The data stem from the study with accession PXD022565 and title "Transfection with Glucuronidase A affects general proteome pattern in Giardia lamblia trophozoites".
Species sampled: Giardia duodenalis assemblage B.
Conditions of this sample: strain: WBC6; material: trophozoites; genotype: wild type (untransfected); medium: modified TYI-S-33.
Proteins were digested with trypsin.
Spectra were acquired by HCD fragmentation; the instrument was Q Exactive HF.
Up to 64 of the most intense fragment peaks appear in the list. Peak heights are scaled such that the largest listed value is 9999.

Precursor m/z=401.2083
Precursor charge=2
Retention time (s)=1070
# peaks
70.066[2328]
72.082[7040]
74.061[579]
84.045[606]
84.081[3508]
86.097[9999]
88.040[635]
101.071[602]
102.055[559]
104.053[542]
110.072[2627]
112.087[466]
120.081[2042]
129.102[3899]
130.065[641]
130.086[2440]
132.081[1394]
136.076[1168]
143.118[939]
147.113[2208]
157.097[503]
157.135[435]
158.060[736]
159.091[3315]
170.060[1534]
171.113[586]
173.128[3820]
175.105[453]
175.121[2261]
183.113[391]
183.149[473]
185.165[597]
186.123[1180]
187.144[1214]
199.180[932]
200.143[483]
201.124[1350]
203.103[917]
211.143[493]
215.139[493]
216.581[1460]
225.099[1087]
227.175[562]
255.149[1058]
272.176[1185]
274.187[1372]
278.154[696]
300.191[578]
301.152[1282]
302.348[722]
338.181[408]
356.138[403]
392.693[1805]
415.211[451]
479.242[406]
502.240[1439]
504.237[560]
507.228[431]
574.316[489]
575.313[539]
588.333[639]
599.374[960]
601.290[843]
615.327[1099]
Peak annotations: 175.12 (y1); 274.19 (y2); 504.24 (y4); 601.29 (y5); 301.15 (y5^2); 201.12 (b2); 183.11 (b2-18); 173.13 (a2); 392.69 (p-17^2); 70.07 (immonium P); 72.08 (immonium V); 86.10 (immonium L/I); 88.04 (immonium D); 112.09 (immonium R-17)
Possible sequences:
- SIPDDVR [fairly confident]
Molecular formula: C33H56N10O13 | Precursor mass error: -1.0 ppm | Share of listed intensity explained: 39% | Cleavages seen: 4 of 6 | Source protein: Uridine kinase (QR46_3686, A0A132NQN9) | Organism: Giardia duodenalis | Order taken from the database: S1-I2